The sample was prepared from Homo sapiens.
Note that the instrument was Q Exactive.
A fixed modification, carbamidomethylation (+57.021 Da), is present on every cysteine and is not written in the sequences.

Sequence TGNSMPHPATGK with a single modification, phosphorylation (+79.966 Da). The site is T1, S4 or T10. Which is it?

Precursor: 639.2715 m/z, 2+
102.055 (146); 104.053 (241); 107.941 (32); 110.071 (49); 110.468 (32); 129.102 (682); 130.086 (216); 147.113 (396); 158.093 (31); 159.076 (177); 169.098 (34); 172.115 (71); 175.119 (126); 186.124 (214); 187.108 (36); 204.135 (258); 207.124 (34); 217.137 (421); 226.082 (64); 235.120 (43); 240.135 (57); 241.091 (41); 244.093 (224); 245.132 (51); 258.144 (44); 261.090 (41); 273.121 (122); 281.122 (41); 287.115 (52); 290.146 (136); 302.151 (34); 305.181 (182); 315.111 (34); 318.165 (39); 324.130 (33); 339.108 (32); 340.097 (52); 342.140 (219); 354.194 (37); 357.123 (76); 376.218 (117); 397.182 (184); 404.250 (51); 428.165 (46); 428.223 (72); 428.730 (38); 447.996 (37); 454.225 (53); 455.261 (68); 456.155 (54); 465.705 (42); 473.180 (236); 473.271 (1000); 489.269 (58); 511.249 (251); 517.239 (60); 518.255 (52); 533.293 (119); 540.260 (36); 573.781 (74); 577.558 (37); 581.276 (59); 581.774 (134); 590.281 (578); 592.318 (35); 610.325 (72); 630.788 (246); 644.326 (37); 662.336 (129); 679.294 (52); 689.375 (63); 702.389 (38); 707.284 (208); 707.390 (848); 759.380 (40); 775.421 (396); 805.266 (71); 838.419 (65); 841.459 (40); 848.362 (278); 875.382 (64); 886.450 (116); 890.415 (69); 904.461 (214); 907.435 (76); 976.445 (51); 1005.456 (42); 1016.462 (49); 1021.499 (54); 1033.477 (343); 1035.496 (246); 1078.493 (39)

The observation of b2 at 159.076 and b3 at 273.121 is consistent with S4 and inconsistent with T1. y3 at 305.181, y5 at 473.271 and y7 at 707.390 will fit S4 but will not fit T10. The modified residue is S4: TGNS[Phospho]MPHPATGK.

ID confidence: near certain, 99%
Fragment matches: 147.113 [y1 +K], 204.135 [y2 +G], 305.181 [y3 +T], 376.218 [y4 +A], 473.271 [y5 +P], 610.325 [y6 +H], 707.390 [y7 +P], 354.194 [y7²⁺], 838.419 [y8 +M], 159.076 [b2 +TG], 273.121 [b3 +N], 805.266 [b7], 129.102 [y1-H2O], 130.086 [y1-NH3], 186.124 [y2-H2O], 187.108 [y2-NH3], 455.261 [y5-H2O], 592.318 [y6-H2O], 689.375 [y7-H2O], 907.435 [y9-H3PO4], 454.225 [y9-H3PO4²⁺], 1021.499 [y10-H3PO4], 511.249 [y10-H3PO4²⁺], 1078.493 [y11-H3PO4], 342.140 [b4-H3PO4], 473.180 [b5-H3PO4], 707.284 [b7-H3PO4], 875.382 [b9-H3PO4], 976.445 [b10-H3PO4], 517.239 [b11-H3PO4²⁺], 590.281 [precursor-H3PO4²⁺], 169.098 [internal-PA], 207.124 [internal-PH-CO], 235.120 [internal-PH], 104.053 [Imm-M], 110.071 [Imm-H]